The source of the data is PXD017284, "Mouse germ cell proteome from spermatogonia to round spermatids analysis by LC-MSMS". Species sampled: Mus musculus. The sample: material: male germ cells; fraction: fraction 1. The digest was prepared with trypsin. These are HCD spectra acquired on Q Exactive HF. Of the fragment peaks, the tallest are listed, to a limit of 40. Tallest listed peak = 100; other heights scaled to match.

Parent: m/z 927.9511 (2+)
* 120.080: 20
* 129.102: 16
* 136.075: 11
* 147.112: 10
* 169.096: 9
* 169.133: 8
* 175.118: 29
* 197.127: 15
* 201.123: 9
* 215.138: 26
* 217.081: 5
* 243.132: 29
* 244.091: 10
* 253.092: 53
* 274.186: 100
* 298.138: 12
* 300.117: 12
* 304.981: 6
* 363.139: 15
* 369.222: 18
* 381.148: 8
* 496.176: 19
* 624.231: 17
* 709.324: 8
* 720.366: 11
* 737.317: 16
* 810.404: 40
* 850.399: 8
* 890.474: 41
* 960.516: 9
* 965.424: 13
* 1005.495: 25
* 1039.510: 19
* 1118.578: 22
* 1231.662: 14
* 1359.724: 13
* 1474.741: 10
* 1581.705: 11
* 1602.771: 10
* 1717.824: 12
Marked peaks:
- y1, 175.118
- int. IS, 201.123
- int. DQ, 244.091
- b2, 253.092
- y2, 274.186
- b3-H2O, 363.139
- b3, 381.148
- b4, 496.176
- b5, 624.231
- a6, 709.324
- y6, 720.366
- b6, 737.317
- b7, 850.399
- y8, 890.474
- b8, 965.424
- y9, 1005.495
- y10, 1118.578
- y11, 1231.662
- y12, 1359.724
- y13, 1474.741
- b14, 1581.705
- y15, 1717.824
Top hit: HDQDQLLDGISMLDVR (firm)
Mods: none; Elemental formula: C77H127N23O28S; Precursor error: -3.5 ppm; Bond coverage: 11 of 15; Protein match: TRPM8 channel-associated factor 2 (Tcaf2, Q921K8); Location: 215-230; Measured neutral mass: 1853.888 Da